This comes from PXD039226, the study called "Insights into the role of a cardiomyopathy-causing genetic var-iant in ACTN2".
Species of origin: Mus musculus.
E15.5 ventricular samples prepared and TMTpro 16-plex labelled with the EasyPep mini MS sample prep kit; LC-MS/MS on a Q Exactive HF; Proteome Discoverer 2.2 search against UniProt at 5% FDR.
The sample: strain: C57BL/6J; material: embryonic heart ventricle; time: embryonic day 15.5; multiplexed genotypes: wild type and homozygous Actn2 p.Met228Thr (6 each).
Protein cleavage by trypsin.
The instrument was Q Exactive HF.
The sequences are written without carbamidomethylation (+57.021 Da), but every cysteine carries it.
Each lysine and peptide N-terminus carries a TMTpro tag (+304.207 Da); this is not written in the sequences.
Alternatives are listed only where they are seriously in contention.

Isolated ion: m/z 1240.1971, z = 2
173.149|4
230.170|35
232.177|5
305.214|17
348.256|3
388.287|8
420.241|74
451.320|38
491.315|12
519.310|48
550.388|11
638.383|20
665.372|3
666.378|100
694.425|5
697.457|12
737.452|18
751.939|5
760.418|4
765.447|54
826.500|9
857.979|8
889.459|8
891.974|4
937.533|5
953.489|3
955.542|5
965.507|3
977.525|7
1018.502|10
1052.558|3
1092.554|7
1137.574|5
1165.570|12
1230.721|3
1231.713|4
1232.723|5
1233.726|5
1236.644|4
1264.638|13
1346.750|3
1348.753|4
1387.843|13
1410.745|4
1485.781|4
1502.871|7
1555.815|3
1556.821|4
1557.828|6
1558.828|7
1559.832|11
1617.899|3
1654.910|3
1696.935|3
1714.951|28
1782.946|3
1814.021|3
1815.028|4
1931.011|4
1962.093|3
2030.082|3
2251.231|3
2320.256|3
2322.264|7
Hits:
  DVFVPDDKEEFVK	very strong
Mods: only the fixed ones | Error: -1.3 ppm | Intensity explained: 75% | Cleavages seen: 12 of 12 | Species: Mus musculus | Observed mass: 2478.380 Da
Fragment ions:
- y1, 451.32
- y2, 550.39
- y3, 697.46
- y4, 826.50
- y5, 955.54
- y6, 1387.84
- y6^2, 694.43
- y7, 1502.87
- y7^2, 751.94
- y8, 1617.90
- y9, 1714.95
- y9^2, 857.98
- y10, 1814.02
- b1, 420.24
- b2, 519.31
- b3, 666.38
- b4, 765.45
- b6, 977.53
- b7, 1092.55
- b10, 1782.95
- b10^2, 891.97
- b11^2, 965.51
- y5-18, 937.53
- y9-18, 1696.94
- a2, 491.32
- a3, 638.38
- a4, 737.45
- internal PDDK, 760.42
- internal PDDKE, 889.46
- internal PDDKEE, 1018.50
- cleaved tag, 305.21
- y10 M+1, 1815.03